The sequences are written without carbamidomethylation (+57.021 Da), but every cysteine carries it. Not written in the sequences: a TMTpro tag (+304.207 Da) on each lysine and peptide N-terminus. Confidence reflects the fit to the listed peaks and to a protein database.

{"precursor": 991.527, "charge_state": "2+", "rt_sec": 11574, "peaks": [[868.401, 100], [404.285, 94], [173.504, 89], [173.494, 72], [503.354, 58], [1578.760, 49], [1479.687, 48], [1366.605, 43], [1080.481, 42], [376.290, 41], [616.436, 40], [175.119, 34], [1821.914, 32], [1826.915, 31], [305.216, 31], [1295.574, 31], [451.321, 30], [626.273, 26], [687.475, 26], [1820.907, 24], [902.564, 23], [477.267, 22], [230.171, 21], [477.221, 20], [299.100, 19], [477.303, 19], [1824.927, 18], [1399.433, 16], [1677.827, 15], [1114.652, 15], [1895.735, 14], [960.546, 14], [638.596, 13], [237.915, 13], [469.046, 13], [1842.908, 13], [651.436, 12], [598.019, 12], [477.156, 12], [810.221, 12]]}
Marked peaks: 175.119 y_1 +R, 626.273 y_5, 868.401 y_7 +LE, 1080.481 y_9 +PD, 1295.574 y_11 +SQ, 1366.605 y_12 +A, 1479.687 y_13 +L, 1578.760 y_14 +V, 404.285 b_1 +V, 503.354 b_2 +V, 616.436 b_3 +L, 687.475 b_4 +A, 902.564 b_6 +SQ, 1114.652 b_8 +PD, 376.290 a_1, 305.216 tag ion
Peptide call: VVLASQPDLECGFSR
Assignment confidence: 0.90
Share of listed intensity explained: 56%
Backbone bonds with an ion: 8 of 14
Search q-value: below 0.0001
Protein: Cleavage and polyadenylation specificity factor subunit 2 (Cpsf2, O35218)

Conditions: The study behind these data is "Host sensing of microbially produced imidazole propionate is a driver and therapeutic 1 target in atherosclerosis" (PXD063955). The biological source of the sample is Mus musculus. Digest: trypsin. Data were collected with HCD fragmentation on Orbitrap Fusion.